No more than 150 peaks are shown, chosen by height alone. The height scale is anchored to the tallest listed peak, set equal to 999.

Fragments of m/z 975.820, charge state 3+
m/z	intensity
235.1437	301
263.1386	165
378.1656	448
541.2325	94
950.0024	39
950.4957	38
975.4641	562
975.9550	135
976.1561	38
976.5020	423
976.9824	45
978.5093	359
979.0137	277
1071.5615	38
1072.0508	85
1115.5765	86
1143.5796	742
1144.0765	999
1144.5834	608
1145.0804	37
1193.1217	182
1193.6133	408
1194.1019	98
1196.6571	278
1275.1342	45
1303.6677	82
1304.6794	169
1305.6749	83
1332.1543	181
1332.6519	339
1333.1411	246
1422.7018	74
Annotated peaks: a2 (235.1437), b2 (263.1386), b3 (378.1656), b4 (541.2325), y17^2 (950.0024), y17^2 iso1 (950.4957), y18^2 (978.5093), y18^2 iso1 (979.0137), y19^2 (1071.5615), y21^2 (1143.5796), y21^2 iso1 (1144.0765), y21^2 iso2 (1144.5834), y21^2 iso3 (1145.0804), y22^2 (1193.1217), y10 (1193.6133), y24^2 (1332.1543), y24^2 iso1 (1332.6519)
Top hit: YVDYVGSWGPMILGHGHPDVLDSVRR
Confidence: moderate
Other contenders: YVDYVGSWGPM[+15.9949]ILGHGHPDVLDAVRR (very low)
More than one peptide fits the precursor and some of the fragments.

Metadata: Sample source (organism): Pseudomonas putida KT2440. Sample conditions: strain: PaW85 (KT2440 isogenic); material: whole cells; genotype: truA deletion; medium: M9 glucose + casamino acids; time: mid-log phase. Proteolysis: trypsin. The instrument was LTQ Orbitrap XL.